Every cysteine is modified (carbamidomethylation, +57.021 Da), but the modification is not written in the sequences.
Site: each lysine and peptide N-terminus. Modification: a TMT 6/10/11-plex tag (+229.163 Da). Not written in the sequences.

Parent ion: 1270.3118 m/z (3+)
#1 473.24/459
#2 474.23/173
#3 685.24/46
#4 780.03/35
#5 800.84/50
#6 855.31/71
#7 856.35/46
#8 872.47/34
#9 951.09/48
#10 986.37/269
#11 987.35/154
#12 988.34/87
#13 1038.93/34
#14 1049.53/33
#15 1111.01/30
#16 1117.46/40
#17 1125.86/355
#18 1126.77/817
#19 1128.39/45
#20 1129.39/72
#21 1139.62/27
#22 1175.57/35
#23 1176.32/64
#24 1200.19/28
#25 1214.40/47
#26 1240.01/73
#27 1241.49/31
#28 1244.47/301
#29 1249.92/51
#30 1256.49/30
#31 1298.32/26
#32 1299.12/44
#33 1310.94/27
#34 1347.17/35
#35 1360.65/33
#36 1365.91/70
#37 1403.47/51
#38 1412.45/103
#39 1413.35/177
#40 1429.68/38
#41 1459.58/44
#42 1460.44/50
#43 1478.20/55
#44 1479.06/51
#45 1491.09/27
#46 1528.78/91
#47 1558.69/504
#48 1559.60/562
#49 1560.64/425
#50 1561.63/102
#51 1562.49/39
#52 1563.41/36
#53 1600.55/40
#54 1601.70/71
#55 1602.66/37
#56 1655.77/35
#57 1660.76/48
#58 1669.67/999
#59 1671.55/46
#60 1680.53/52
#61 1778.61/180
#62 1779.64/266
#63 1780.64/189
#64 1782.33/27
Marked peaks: 473.24 [y2], 1600.55 [y13], 800.84 [y13²⁺], 1671.55 [y14], 951.09 [y17²⁺], 1125.86 [y21²⁺], 1175.57 [y22²⁺], 1298.32 [y25²⁺], 1412.45 [y27²⁺], 1669.67 [y32²⁺], 685.24 [b4], 855.31 [b6], 986.37 [b7], 1214.40 [b9], 1459.58 [b12], 1558.69 [b13], 1655.77 [b14], 1128.39 [y8-NH3], 474.23 [y2 M+1], 856.35 [b6 M+1], 987.35 [b7 M+1], 1559.60 [b13 M+1]
Interpretation: IQDVGLMPMGGMVPGPVSAAAPASEAAEEEDVPK
Reliability: fairly high
Mods: only the fixed ones
Matched intensity: 51%
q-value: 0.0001
Source protein: Large ribosomal subunit protein bL12m (Mrpl12, Q9DB15)
Location: 93-126
Organism: Mus musculus
Neutral mass: 3807.914 Da
Order not shown by the fragments: I1-Q2, D3-V4, G5-L6, P8-M9, G10-M12, G15-V17, S18-A20, P22-V32, P33-K34

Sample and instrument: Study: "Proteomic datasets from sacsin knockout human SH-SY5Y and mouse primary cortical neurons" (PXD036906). Species of origin: Mus musculus. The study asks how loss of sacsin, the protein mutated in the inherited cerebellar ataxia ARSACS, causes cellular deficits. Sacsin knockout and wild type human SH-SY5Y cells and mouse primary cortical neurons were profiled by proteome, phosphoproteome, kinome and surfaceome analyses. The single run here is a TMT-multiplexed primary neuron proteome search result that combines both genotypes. The peptides come from proteins digested with trypsin. Frag. method: CID. Fragments were measured at unit resolution, so match them within 0.5 m/z.